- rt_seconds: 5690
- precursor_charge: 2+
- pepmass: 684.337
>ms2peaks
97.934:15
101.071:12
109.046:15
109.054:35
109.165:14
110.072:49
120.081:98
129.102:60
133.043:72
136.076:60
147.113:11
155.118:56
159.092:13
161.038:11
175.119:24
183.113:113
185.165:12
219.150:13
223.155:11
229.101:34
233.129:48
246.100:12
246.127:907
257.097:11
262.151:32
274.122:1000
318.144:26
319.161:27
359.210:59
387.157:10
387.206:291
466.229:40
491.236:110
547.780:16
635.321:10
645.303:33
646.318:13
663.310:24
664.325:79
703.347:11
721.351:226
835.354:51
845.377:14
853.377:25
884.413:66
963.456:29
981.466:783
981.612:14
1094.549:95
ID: C[Carbamidomethyl]LIPYGPTFGDK
Conf.: 99%
Could also be: n/a
Modifications: carbamidomethylation on C1
Share of listed intensity explained: 86%
Bonds covered: 8 of 11
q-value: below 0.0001
Protein's organism: Nematostella vectensis
Precursor neutral mass: 1366.659 Da
Ions assigned: Imm-F at 120.081, y1-H2O at 129.102, a1 at 133.043, Imm-Y at 136.076, y1 at 147.113, a2 at 246.127, b2 at 274.122, PYG internal at 318.144, y3 at 319.161, a3 at 359.210, b3 at 387.206, y4 at 466.229, y9^2 at 491.236, y10^2 at 547.780, y6-H2O at 646.318, PYGPTF internal at 663.310, y6 at 664.325, y7-H2O at 703.347, y7 at 721.351, y8 at 884.413, y9-H2O at 963.456, y9 at 981.466, y10 at 1094.549

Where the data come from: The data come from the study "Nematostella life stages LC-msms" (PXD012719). The sample was prepared from Nematostella vectensis. The enzyme used for digestion was trypsin. Instrument and fragmentation method: Q Exactive, HCD.